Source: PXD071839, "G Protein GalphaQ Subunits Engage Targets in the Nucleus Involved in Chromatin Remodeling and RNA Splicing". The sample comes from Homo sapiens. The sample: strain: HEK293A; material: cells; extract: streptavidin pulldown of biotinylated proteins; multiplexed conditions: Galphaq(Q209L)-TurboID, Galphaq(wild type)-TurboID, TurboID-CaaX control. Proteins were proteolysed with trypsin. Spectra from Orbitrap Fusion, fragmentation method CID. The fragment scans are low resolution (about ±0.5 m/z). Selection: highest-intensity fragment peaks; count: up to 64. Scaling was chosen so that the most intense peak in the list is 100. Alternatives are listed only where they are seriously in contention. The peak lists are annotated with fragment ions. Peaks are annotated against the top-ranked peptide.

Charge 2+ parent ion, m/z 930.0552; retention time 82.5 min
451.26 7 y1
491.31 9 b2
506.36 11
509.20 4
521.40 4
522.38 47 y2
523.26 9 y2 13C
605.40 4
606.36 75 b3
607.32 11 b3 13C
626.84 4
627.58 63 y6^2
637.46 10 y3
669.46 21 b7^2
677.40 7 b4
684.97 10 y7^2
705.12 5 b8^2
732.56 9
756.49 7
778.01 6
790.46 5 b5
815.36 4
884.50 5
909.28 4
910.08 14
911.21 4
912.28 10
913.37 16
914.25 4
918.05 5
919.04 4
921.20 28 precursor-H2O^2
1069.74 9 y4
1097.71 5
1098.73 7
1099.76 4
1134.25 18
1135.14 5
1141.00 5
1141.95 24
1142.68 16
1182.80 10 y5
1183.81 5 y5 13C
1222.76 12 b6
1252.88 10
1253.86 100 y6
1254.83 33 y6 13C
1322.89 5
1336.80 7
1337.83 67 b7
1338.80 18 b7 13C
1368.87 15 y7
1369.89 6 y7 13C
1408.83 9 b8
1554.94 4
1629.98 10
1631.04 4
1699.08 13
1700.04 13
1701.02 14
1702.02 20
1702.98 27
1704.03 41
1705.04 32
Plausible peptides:
- (+304.21)-GEN(+0.98)ALK(+304.21)DAK(+304.21) - very strong
Mass error: -1.2 ppm | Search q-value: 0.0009 | Source protein: Keratin, type II cytoskeletal 1 (KRT1, P04264) | Residues: 433-441 | Organism: Homo sapiens | Measured neutral mass: 1858.096 Da | Residues whose order the peaks leave open: G1-E2